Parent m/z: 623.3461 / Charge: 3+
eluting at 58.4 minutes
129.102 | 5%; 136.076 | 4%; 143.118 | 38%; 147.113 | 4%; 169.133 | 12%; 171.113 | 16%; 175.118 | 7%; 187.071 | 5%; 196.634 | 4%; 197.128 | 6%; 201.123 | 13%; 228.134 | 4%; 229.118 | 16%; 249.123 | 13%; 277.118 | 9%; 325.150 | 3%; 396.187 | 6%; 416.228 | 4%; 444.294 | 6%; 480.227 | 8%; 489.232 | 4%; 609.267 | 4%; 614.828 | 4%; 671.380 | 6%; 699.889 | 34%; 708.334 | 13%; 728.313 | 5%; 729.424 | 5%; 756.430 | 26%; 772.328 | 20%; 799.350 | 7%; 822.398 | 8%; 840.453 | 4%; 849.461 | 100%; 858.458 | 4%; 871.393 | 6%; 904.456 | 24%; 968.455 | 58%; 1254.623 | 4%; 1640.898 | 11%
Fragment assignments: a2 (143.118) | b2 (171.113) | y1 (175.118) | internal-GE (187.071) | b3 (228.134) | y4 (444.294) | y11++ (614.828) | y12++ (671.380) | y13++ (699.889) | y7 (729.424) | y14++ (756.430) | y8-H2O (840.453) | y16++ (849.461) | y8 (858.458) | y15 (1640.898)
Best match: AVGELGLVRDEGVEGLVR, probability 99%
Mods: none
Calculated mass: 1867.0163 Da
Bonds covered: 10 of 17
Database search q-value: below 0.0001
Protein match: NAD-dependent epimerase/dehydratase domain-containing protein (SMACR_09186, A0A8S8ZFX3)
Position in protein: 318-335
Organism: Sordaria macrospora
Likely interfering peptide: VEVNGDNATPVYEWM[Oxidation]K (3+), giving y1 (147.113) | b2 (229.118) | y3 (480.227) | y4 (609.267) | y5 (772.328) | y7 (968.455)

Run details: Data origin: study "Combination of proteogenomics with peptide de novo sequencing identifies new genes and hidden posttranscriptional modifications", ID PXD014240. Taxon: Sordaria macrospora. The peptides come from proteins digested with trypsin.